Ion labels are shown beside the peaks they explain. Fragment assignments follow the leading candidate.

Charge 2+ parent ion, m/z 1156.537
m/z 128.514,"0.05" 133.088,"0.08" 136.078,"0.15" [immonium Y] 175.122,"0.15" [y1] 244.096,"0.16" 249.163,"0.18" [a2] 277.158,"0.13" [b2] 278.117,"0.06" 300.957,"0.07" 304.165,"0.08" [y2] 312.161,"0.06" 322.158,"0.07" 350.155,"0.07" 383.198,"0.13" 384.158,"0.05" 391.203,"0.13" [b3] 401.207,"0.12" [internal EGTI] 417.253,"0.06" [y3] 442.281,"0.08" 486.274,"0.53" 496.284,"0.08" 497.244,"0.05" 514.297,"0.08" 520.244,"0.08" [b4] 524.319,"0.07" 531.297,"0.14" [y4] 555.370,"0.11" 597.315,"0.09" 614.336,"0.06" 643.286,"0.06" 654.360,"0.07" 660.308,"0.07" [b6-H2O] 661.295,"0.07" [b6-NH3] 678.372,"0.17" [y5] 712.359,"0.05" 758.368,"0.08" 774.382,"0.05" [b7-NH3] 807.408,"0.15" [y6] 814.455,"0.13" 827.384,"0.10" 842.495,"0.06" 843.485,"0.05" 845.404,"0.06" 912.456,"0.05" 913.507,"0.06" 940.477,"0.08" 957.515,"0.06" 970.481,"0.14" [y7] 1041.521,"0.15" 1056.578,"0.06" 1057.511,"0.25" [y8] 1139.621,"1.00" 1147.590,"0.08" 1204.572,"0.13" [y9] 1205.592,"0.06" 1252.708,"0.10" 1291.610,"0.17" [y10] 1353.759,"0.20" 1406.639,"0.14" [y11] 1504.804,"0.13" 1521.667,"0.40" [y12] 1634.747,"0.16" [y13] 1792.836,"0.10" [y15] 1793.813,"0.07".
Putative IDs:
1. LYNEGTIDDSFSYEFNLER	0.99
Chemical formula: C103H146N24O37 | Matched intensity: 40% | Cleavages seen: 16 of 18 | Organism: Carnobacterium maltaromaticum | Order not fixed by the main ion series: L1-Y2, G5-T6

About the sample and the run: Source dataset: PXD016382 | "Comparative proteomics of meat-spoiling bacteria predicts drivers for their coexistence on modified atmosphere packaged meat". Recorded for this sample: material: bacterial cells; medium: meat simulation medium; time: exponential growth phase. Proteolysis: trypsin. MS instrument: Q Exactive HF-X | fragmentation: HCD.